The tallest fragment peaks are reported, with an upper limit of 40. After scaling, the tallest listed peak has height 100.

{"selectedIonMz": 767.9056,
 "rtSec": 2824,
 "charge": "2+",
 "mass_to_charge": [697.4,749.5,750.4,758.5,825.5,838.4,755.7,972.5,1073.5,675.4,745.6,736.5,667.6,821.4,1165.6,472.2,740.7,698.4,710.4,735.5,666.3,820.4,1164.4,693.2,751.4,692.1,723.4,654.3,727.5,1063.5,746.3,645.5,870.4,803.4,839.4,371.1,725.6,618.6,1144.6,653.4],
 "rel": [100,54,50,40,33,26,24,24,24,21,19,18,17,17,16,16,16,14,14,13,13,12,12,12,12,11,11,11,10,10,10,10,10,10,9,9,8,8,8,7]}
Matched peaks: 371.1 (y3), 472.2 (y4), 654.3 (y12++), 697.4 (y7), 698.4 (y7 isotope), 710.4 (b6), 758.5 (prec-H2O++), 820.4 (b7-H2O), 821.4 (b7-NH3), 825.5 (y8), 838.4 (b7), 839.4 (b7 isotope), 972.5 (y9), 1063.5 (b10), 1073.5 (y10), 1144.6 (y11), 1164.4 (b11)
Possible peptides:
1. LNYATFQPGATPVR (prob. 99%)
PTMs: none
Chemical formula: C70H107N19O20
Calculated monoisotopic mass: 1533.7940 Da
Precursor error: +1.7 ppm
Cleavages seen: 8 of 13
Neutral mass: 1533.797 Da

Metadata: Protein digestion was performed with trypsin. Acquired on LTQ Orbitrap Velos with CID. Fragments were measured at unit resolution, so match them within 0.5 m/z.